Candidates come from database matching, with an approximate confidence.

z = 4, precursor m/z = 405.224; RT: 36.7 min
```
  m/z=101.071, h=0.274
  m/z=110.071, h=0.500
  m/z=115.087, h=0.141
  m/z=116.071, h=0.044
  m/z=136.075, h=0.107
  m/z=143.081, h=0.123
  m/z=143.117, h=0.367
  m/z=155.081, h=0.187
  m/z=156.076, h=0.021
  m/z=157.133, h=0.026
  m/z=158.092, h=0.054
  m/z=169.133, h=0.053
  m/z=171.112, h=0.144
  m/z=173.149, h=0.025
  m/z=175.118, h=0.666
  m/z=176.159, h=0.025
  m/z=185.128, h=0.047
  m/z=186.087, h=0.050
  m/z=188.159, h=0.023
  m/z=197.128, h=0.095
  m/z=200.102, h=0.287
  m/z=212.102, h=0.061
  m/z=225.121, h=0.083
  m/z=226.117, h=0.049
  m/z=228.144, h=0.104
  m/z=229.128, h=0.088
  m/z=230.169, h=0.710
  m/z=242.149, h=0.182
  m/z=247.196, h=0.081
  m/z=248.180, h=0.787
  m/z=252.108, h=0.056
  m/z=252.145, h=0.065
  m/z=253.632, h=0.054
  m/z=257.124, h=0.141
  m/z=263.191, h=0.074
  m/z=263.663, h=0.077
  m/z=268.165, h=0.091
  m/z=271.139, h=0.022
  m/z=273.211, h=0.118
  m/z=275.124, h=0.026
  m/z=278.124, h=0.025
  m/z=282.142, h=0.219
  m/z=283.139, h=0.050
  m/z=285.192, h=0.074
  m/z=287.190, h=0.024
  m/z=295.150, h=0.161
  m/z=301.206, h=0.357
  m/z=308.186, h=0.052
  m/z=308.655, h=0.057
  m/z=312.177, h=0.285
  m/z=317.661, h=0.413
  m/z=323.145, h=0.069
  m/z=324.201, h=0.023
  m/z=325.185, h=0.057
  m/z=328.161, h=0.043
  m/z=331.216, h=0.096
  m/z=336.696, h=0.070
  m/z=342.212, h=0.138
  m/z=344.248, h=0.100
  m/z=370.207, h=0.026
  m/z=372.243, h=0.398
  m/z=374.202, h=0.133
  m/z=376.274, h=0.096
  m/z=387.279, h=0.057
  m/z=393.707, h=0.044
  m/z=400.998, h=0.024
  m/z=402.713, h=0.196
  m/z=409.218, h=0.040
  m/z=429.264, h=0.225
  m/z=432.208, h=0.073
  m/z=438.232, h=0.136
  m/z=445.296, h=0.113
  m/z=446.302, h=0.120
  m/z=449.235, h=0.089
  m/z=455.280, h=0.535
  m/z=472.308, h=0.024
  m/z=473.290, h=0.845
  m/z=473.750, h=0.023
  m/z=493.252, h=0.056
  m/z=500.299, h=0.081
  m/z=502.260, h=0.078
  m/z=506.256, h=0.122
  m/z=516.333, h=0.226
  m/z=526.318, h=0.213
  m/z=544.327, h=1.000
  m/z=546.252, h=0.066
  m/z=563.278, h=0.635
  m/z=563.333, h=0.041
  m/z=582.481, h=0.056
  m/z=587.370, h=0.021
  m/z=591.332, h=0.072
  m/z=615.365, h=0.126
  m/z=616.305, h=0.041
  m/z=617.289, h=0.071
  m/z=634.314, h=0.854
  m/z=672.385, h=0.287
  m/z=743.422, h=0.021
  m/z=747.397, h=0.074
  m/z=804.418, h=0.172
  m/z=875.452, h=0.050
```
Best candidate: [TMT6plex]-AATAAGAAGLAGGHHR 99%
Mods: a TMT 6/10/11-plex tag on the N-terminus | Calculated mass: 1616.8698 Da | Bonds covered: 15 of 15 | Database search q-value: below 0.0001 | Taxon: Mus musculus | Precursor neutral mass: 1616.867 Da | Order not fixed by the main ion series: none
Annotation: 110.071 imm H; 115.087 internal AA-CO; 143.081 internal AA; 143.117 internal GL-CO; 157.133 internal LA-CO; 158.092 y1-NH3; 171.112 internal GL; 175.118 y1; 185.128 internal LA; 186.087 internal AGG; 200.102 internal AAG; 225.121 y3++; 230.169 cleaved tag; 242.149 internal AGL; 252.108 internal GGH; 253.632 y4++; 257.124 internal GAAG; 271.139 internal AAGA; 273.211 a1; 275.124 internal HH; 282.142 y5++; 295.150 y2-NH3; 301.206 b1; 312.177 y2; 317.661 y6++; 323.145 internal AGGH; 344.248 a2; 372.243 b2; 374.202 y7++; 402.713 y8++; 432.208 y3-NH3; 438.232 y9++; 445.296 a3; 449.235 y3; 455.280 b3-H2O; 473.290 b3; 473.750 y10++; 502.260 y11++; 506.256 y4; 516.333 a4; 526.318 b4-H2O; 544.327 b4; 546.252 y5-NH3; 563.278 y5; 587.370 a5; 615.365 b5; 617.289 y6-NH3; 634.314 y6; 672.385 b6; 743.422 b7; 747.397 y7; 804.418 y8; 875.452 y9

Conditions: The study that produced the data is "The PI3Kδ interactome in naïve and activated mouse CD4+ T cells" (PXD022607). Material from Mus musculus was analysed. Sample conditions: material: CD4+ T cell blasts; extract: streptavidin affinity purification; mixed: p110δ-AviTag vs control pull-down, unstimulated vs TCR-stimulated. Digested with trypsin. These are HCD spectra acquired on Q Exactive Plus.